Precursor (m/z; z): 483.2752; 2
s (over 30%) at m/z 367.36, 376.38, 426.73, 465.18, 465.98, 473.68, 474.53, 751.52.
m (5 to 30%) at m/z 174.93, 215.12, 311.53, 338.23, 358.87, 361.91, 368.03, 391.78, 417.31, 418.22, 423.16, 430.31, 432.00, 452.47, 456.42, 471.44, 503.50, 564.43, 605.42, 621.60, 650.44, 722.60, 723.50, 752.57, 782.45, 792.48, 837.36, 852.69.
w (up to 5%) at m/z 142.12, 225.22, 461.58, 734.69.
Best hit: LTTFNNKK
Assignment confidence: 0.98
Chemical formula: C43H72N12O13
Error: +1.7 ppm
Intensity explained: 38%
Cleavages seen: 4 of 7
Precursor neutral mass: 964.536 Da
Labelled peaks: 215.12 [b2], 376.38 [y6(2+)], 426.73 [y7(2+)], 474.53 [parent-H2O(2+)], 503.50 [y4], 650.44 [y5], 751.52 [y6], 752.57 [y6 M+1], 852.69 [y7]

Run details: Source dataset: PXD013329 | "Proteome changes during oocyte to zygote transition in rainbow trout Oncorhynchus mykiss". The sample analysed here came from Oncorhynchus mykiss. The sample: material: egg; extract: 1% SDS lysate, in-gel trypsin digest. Digestion enzyme: trypsin. Fragmentation by CID; spectra measured on LTQ Orbitrap Elite. Low-resolution MS/MS; allow 0.5 m/z on fragment masses.